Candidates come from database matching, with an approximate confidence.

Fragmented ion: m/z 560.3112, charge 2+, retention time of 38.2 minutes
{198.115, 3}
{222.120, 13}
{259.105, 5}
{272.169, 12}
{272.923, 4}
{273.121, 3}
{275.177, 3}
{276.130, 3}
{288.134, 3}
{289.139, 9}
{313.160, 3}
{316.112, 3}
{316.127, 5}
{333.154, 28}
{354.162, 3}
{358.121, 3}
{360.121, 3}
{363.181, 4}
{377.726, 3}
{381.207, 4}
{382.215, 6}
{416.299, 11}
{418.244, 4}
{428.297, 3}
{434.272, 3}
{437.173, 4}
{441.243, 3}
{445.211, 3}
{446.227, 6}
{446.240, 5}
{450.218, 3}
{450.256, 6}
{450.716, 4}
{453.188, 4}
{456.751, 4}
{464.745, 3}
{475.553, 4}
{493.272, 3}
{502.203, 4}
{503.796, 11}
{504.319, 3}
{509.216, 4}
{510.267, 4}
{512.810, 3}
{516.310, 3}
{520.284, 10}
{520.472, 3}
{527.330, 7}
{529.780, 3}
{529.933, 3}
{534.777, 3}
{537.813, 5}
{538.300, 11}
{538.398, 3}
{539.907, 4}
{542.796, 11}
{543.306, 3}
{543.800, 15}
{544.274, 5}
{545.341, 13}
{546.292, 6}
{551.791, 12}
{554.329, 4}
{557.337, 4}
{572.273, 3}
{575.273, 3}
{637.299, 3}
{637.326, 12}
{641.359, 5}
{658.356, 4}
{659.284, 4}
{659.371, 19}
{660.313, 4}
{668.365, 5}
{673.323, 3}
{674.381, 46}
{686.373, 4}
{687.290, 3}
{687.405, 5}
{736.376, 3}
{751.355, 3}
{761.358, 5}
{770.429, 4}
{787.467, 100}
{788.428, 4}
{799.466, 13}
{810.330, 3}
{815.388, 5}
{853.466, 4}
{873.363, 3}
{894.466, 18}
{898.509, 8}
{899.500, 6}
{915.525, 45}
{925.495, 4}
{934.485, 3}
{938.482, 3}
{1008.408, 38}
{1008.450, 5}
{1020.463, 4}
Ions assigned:
ion	m/z
y(3) +LRK	416.299
y(4) +E	545.341
y(5) +E	674.381
y(6) +L	787.467
y(7) +Q	915.525
b(2) +[Carbamidomethyl]-FQ	333.154
b(3) +L	446.240
y(4)-H2O	527.330
b(2)-NH3	316.127
a(3)	418.244
Proposed peptide: [Carbamidomethyl]-FQLEELRK, probability 80%; else another sequence or form, probability 20%

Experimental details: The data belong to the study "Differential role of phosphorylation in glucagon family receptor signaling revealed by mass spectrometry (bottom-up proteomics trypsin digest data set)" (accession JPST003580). Source organism: Homo sapiens. Proteins were proteolysed with trypsin.